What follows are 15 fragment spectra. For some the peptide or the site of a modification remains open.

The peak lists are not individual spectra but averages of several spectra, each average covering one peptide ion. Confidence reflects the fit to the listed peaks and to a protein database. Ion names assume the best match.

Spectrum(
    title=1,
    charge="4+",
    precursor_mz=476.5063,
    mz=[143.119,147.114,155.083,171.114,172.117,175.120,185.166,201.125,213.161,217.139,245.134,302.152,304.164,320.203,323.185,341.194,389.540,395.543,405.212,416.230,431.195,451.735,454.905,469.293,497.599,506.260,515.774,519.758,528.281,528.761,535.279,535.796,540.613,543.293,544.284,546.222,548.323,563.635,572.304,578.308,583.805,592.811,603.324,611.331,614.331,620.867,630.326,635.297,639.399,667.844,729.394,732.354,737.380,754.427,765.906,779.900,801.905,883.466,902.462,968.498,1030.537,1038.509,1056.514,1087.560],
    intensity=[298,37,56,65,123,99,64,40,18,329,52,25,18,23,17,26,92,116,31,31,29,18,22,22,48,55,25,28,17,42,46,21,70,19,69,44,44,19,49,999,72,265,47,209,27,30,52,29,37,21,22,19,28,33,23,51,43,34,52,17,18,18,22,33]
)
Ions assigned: 175.120 = y1 +R, 304.164 = y2 +E, 405.212 = y3 +T, 506.260 = y4 +T, 902.462 = y8, 451.735 = y8^2, 603.324 = y10^2 +FR, 667.844 = y11^2 +E, 497.599 = y12^3 +R, 540.613 = y13^3 +E, 611.331 = y15^3 +VI, 171.114 = b2 +AV, 737.380 = y12-NH3^2, 801.905 = y13-NH3^2, 143.119 = a2, 155.083 = int PG, 185.166 = int VI-CO, 213.161 = int VI, 528.281 = int IERE
Rank 1: AVIEREFRPGIETTER [99%]

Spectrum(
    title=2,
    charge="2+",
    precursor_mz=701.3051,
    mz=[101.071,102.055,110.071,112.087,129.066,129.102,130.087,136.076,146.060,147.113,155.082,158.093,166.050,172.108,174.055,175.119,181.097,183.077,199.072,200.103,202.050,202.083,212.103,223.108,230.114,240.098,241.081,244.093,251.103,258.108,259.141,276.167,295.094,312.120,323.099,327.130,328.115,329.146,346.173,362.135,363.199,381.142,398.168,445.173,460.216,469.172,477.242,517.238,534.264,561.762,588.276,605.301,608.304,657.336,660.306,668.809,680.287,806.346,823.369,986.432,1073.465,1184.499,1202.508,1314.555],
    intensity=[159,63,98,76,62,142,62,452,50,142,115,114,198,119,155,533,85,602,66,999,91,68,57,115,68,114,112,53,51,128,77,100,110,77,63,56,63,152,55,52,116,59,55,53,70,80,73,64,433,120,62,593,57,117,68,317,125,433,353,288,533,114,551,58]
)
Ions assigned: 175.119 = y1 +R, 276.167 = y2 +T, 363.199 = y3 +S, 477.242 = y4 +N, 534.264 = y5 +G, 605.301 = y6 +A, 823.369 = y7 +W(diox), 986.432 = y8 +Y, 1073.465 = y9 +S, 1202.508 = y10 +E, 200.103 = b2 +AQ, 329.146 = b3 +E, 158.093 = y1-NH3, 259.141 = y2-NH3, 346.173 = y3-NH3, 460.216 = y4-NH3, 517.238 = y5-NH3, 588.276 = y6-NH3, 806.346 = y7-NH3, 1184.499 = y10-H2O, 183.077 = b2-NH3, 312.120 = b3-NH3, 398.168 = b4-H2O, 172.108 = a2, 129.066 = int AG, 202.083 = int NS, 223.108 = int SY-CO, 230.114 = int QE-CO, 240.098 = int QE-H2O, 251.103 = int SY, 258.108 = int QE, 469.172 = int SYW(diox), 101.071 = immonium Q, 102.055 = immonium E, 112.087 = immonium R-NH3, 136.076 = immonium Y
Rank 1: AQESYW(diox)AGNSTR [99%]

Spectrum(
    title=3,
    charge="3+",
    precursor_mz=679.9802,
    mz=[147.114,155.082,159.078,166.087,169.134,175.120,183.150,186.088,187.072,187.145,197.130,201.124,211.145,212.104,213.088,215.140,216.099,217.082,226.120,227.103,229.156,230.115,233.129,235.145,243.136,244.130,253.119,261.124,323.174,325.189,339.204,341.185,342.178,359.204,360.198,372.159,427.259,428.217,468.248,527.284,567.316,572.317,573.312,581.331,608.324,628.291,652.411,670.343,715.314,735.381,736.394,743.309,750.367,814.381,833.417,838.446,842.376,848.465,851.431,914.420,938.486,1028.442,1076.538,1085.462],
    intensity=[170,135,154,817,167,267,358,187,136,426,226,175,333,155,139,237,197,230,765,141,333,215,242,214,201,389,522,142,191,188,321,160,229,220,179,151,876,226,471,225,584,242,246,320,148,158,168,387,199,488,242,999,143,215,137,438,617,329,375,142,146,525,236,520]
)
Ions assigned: 166.087 = y1 +F, 253.119 = y2 +S, 743.309 = b7, 372.159 = b7^2, 842.376 = b8 +V, 1028.442 = b10 +AD, 1085.462 = b11 +G, 715.314 = a7, 814.381 = a8, 342.178 = int GVNA, 360.198 = int PYV
Rank 1: DGNRDNAVADGPYVGVNASF [90%]

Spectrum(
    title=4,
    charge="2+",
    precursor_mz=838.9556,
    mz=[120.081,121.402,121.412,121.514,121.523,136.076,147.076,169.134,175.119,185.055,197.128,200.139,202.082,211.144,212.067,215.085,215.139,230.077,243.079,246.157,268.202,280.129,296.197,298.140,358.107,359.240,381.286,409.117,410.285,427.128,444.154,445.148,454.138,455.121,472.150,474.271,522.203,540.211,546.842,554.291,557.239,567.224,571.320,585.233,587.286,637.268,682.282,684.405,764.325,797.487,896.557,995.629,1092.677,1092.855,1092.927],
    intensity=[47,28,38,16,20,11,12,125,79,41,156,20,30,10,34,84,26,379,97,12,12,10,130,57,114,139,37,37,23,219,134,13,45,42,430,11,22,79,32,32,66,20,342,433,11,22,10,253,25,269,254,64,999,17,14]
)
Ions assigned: 175.119 = y1 +R, 246.157 = y2 +A, 359.240 = y3 +L, 474.271 = y4 +D, 571.320 = y5 +P, 684.405 = y6 +L, 797.487 = y7 +L, 896.557 = y8 +V, 995.629 = y9 +V, 1092.677 = y10 +P, 546.842 = y10^2, 243.079 = b2 +C(pyrocam)V, 358.107 = b3 +D, 472.150 = b4 +N, 585.233 = b5 +L, 682.282 = b6 +P, 554.291 = y5-NH3, 454.138 = b4-H2O, 455.121 = b4-NH3, 567.224 = b5-H2O, 764.325 = b7-NH3, 215.085 = a2, 444.154 = a4, 557.239 = a5, 169.134 = int PV-CO, 197.128 = int PV, 202.082 = int DN-CO, 211.144 = int LP, 230.077 = int DN, 296.197 = int PVV
Rank 1: C(pyrocam)VDNLPVVLLPDLAR [99%]

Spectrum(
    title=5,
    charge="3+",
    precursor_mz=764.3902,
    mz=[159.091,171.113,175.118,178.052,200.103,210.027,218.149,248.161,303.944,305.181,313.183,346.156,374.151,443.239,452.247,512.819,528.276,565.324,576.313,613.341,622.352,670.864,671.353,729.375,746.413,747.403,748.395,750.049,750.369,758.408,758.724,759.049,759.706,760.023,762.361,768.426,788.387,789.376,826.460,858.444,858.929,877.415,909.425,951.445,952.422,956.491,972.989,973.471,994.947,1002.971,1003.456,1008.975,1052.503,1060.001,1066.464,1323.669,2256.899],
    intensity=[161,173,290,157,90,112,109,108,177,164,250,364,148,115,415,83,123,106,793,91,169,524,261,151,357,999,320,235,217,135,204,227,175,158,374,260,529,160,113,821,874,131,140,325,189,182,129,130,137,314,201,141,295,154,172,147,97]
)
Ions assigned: 175.118 = y1 +R, 576.313 = y5, 788.387 = y7 +PD, 951.445 = y8 +Y, 1066.464 = y9 +D, 762.361 = y13^2, 171.113 = b2 +AV, 768.426 = b7, 956.491 = b9 +GM, 613.341 = b11^2 +LR, 670.864 = b12^2 +D, 858.444 = b15^2 +YPD, 972.989 = b17^2 +TQ, 1002.971 = y17-NH3^2, 1052.503 = y18-NH3^2, 622.352 = b6-NH3, 1323.669 = b12-NH3, 758.724 = p-NH3^3, 200.103 = int QA, 313.183 = int VVN, 759.049 = p-NH3^3 13C, 1003.456 = y17-NH3^2 13C
Rank 1: AVVNRVEGMLRDYPDTQATR [90%]

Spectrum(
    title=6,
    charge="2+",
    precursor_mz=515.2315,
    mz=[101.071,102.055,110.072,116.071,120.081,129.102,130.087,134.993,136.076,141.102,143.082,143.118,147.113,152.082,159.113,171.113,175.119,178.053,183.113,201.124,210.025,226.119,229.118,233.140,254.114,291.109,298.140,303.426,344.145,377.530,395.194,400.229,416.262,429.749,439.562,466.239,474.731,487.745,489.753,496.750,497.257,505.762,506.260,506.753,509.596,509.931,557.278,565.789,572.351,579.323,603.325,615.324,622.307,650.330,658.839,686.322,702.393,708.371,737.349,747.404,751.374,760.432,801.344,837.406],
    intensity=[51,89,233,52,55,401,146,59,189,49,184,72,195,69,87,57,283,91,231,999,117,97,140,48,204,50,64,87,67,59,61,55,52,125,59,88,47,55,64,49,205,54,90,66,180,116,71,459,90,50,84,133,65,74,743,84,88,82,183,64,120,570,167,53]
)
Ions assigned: 147.113 = y1 +K, 395.194 = y3 +TM(ox), 686.322 = y5 +YQ, 801.344 = y6 +D, 229.118 = b2 +DL, 344.145 = b3 +D, 129.102 = y1-H2O, 130.087 = y1-NH3, 737.349 = y6-CH4SO, 201.124 = a2, 101.071 = immonium Q, 136.076 = immonium Y
Rank 1: DLDYQTM(ox)K [99%]

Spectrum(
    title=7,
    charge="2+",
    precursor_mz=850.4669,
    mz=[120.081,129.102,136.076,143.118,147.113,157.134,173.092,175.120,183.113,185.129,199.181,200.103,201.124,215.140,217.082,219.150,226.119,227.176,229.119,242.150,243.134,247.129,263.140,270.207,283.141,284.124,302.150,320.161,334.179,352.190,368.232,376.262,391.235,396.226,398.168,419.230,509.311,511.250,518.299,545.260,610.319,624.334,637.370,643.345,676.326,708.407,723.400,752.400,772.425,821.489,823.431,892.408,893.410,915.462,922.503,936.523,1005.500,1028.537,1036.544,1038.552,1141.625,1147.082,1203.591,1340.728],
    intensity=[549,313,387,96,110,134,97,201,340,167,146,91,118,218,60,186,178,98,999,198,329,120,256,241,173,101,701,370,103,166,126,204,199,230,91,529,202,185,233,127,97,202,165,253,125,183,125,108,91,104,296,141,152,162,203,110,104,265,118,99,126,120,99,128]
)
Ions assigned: 247.129 = y2 +EV, 173.092 = b2 +AT, 320.161 = b3 +F, 419.230 = b4 +V, 518.299 = b5 +V, 915.462 = b9, 1028.537 = b10 +I, 1141.625 = b11 +I, 1340.728 = b13 +QA, 229.119 = y2-H2O, 302.150 = b3-H2O, 391.235 = a4, 283.141 = int PQG, 396.226 = int PQGI, 398.168 = int DPQG, 509.311 = int PQGII, 637.370 = int PQGIIQ, 120.081 = immonium F
Rank 1: ATFVVDPQGIIQAIEV [99%]

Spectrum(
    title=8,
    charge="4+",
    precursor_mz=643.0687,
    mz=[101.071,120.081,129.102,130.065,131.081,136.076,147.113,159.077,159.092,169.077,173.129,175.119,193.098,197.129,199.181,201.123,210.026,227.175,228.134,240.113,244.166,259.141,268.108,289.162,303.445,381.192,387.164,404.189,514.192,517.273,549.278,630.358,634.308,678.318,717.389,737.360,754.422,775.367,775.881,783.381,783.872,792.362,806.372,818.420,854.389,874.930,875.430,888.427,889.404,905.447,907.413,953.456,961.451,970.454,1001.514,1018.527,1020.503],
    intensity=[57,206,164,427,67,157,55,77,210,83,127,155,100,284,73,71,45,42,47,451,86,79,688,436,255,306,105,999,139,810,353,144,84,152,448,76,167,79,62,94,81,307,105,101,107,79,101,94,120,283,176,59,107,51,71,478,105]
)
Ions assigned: 175.119 = y1 +R, 289.162 = y3 +GG, 404.189 = y4 +N(deam), 517.273 = y5 +L, 259.141 = y5^2, 630.358 = y6 +L, 717.389 = y7 +S, 159.077 = b2 +AS, 806.372 = b7, 907.413 = b8 +T, 1020.503 = b9 +I, 783.381 = b14^2, 970.454 = b17^2 +WTS, 387.164 = y4-NH3, 889.404 = b8-H2O, 961.451 = b17-H2O^2, 131.081 = a2, 173.129 = int SL-CO, 199.181 = int LL-CO, 201.123 = int SL, 227.175 = int LL, 101.071 = immonium Q, 120.081 = immonium F, 159.092 = immonium W, 783.872 = b14^2 13C
Rank 1: ASEQKDFTIDSKTNWTSLLN(deam)GGR [99%]

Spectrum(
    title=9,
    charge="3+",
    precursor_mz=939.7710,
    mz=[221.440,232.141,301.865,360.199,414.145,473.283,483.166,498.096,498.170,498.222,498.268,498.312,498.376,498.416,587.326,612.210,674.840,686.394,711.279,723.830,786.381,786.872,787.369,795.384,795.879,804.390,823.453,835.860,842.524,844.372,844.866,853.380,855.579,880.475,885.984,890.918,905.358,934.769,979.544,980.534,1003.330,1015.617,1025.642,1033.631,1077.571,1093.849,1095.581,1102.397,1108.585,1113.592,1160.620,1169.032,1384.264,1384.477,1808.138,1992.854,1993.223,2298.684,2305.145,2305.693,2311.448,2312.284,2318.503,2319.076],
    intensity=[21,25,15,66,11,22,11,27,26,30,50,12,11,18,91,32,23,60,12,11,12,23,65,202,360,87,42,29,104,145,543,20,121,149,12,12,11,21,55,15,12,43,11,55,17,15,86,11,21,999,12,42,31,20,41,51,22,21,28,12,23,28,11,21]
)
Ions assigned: 232.141 = y2 +GR, 360.199 = y4 +GA, 473.283 = y5 +L, 587.326 = y6 +N, 686.394 = y7 +V, 823.453 = y8 +H, 880.475 = y9 +G, 979.544 = y10 +V, 1108.585 = y11 +E, 1095.581 = b11, 1077.571 = b11-H2O, 980.534 = y10 13C
Rank 1: ASGLEVGLPDRQM(ox)GN(deam)S(ph)EVGHVNLGAGR [65%]; alternatively AS(ph)GLEVGLPDRQM(ox)GN(deam)SEVGHVNLGAGR [10%]; alternatively ASGLEVGLPDRQ(deam)M(ox)GNS(ph)EVGHVNLGAGR [10%]

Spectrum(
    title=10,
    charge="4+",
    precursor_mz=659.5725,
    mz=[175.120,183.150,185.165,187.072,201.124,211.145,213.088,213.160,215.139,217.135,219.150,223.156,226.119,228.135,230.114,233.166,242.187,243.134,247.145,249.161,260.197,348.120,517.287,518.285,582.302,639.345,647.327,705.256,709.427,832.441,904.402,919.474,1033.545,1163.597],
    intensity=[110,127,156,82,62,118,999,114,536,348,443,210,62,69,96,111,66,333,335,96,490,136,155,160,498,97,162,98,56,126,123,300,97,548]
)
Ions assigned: 260.197 = y2 +LK, 518.285 = y4 +EE, 647.327 = y5 +E, 832.441 = y7 +GK, 919.474 = y8 +S, 1163.597 = y10 +PF, 582.302 = y10^2, 242.187 = y2-H2O
Rank 1: DC(cam)YIC(cam)HFLLHLPFSGKEEELK [90%]

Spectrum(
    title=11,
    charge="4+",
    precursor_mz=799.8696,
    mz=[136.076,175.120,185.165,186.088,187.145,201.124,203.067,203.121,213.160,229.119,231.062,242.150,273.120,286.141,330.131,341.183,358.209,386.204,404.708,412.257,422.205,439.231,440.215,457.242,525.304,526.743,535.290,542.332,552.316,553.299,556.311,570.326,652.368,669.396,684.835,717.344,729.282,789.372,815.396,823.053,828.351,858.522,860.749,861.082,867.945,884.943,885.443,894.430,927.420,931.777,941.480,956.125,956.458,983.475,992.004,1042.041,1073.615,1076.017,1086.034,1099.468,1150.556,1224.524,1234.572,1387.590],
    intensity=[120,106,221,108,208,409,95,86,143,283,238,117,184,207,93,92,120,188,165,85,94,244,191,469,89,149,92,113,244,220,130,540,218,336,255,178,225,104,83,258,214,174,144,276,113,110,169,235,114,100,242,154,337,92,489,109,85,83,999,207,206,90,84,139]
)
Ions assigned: 175.120 = y1 +R, 404.708 = y6^2, 526.743 = y8^2 +ED, 1076.017 = y16^2, 1234.572 = y19^2 +TTD, 861.082 = y20^3 +L, 956.458 = y23^3 +GQT, 231.062 = b2 +DD, 330.131 = b3 +V, 203.067 = a2, 136.076 = immonium Y
Rank 1: DDVGQTLTTDWVQWN(deam)RLDEDEQYRGR [90%]

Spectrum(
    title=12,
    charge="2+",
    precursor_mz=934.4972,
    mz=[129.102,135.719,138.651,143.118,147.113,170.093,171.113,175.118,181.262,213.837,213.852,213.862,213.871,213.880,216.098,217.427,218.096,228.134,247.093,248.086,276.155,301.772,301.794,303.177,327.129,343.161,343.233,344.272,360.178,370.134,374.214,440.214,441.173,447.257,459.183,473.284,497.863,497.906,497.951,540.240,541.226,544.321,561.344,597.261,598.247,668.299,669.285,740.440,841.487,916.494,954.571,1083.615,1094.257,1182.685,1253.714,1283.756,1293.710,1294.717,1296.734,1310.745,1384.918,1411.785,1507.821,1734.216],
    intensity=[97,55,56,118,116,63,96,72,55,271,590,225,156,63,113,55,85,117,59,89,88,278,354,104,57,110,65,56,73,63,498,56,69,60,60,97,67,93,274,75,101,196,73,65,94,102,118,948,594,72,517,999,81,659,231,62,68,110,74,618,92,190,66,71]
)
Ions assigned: 175.118 = y1 +R, 303.177 = y3 +AG, 374.214 = y4 +A, 473.284 = y5 +V, 544.321 = y6 +A, 740.440 = y8 +PV, 841.487 = y9 +T, 954.571 = y10 +L, 1083.615 = y11 +E, 1182.685 = y12 +V, 1253.714 = y13 +A, 1310.745 = y14 +G, 1411.785 = y15 +T, 171.113 = b2 +AV, 228.134 = b3 +G, 343.161 = b4 +D, 1293.710 = y14-NH3, 1507.821 = y16-H2O, 540.240 = b6-H2O, 541.226 = b6-NH3, 597.261 = b7-H2O, 598.247 = b7-NH3, 668.299 = b8-H2O, 669.285 = b8-NH3, 143.118 = a2, 216.098 = int NT
Rank 1: AVGDNTGAVELTPVAVAAGR [99%]

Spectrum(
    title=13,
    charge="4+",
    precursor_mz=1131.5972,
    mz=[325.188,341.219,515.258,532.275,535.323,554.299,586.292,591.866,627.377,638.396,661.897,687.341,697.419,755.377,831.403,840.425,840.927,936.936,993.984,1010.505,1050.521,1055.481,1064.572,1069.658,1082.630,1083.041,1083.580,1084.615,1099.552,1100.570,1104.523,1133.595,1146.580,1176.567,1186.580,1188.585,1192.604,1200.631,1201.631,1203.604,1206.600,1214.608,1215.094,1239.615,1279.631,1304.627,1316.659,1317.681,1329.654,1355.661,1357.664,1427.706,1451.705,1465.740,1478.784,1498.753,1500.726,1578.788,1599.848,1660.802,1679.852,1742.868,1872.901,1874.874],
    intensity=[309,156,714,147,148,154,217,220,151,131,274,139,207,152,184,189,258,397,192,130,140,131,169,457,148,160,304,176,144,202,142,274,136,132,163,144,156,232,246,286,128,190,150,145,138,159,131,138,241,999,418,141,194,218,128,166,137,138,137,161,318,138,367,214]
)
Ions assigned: 1064.572 = y9, 1316.659 = y11 +HD, 1660.802 = y15, 1872.901 = y17 +PD, 936.936 = y17^2, 1099.552 = y20^2 +VLL, 341.219 = b4, 1069.658 = b11, 535.323 = b11^2, 591.866 = b12^2 +I, 627.377 = b13^2 +A, 1427.706 = y12-H2O, 661.897 = b14-H2O^2, 697.419 = b15-H2O^2, 1317.681 = y11 13C
Rank 1: AVVASLKPVGFIASAIADGVTETQVLLPDGASEHDYSLRPSDVK [60%]

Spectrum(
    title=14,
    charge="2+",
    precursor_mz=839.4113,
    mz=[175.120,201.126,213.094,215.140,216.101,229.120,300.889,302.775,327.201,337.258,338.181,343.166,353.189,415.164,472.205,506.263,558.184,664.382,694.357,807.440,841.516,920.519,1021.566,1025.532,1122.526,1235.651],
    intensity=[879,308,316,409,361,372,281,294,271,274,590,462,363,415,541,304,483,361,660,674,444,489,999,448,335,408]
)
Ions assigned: 175.120 = y1 +R, 338.181 = y2 +Y, 694.357 = y5 +LQD, 807.440 = y6 +L, 920.519 = y7 +I, 1021.566 = y8 +T, 1235.651 = y10 +DV, 558.184 = b5, 201.126 = int VT, 215.140 = int TI, 229.120 = int LD
Rank 1: C(pyrocam)EGLDVTILLQDYR [99%]

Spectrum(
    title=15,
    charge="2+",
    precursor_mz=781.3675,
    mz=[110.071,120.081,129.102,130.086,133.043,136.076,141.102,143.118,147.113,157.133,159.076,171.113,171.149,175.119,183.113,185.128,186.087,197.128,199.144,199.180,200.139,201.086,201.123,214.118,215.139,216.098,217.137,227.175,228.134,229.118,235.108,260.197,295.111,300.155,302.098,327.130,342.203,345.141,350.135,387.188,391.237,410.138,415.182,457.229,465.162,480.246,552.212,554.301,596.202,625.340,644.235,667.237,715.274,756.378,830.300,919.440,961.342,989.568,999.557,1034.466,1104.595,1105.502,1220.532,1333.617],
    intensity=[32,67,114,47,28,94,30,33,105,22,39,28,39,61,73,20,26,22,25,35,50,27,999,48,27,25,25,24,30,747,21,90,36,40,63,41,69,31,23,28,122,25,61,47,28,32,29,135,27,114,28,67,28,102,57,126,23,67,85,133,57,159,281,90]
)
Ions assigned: 147.113 = y1 +K, 260.197 = y2 +L, 391.237 = y3 +M, 554.301 = y4 +Y, 625.340 = y5 +A, 756.378 = y6 +M, 919.440 = y7 +Y, 1034.466 = y8 +D, 1105.502 = y9 +A, 1220.532 = y10 +D, 1333.617 = y11 +L, 229.118 = b2 +DL, 342.203 = b3 +L, 457.229 = b4 +D, 129.102 = y1-H2O, 130.086 = y1-NH3, 201.123 = a2, 199.180 = int LL-CO, 227.175 = int LL, 235.108 = int AY, 295.111 = int YM, 300.155 = int LDA, 302.098 = int DAD, 350.135 = int ADY, 410.138 = int DYM, 415.182 = int LDAD, 465.162 = int DADY, 136.076 = immonium Y
Rank 1: DLLDADYMAYMLK [99%]

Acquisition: Origin (species): Escherichia coli. Fragmented by HCD.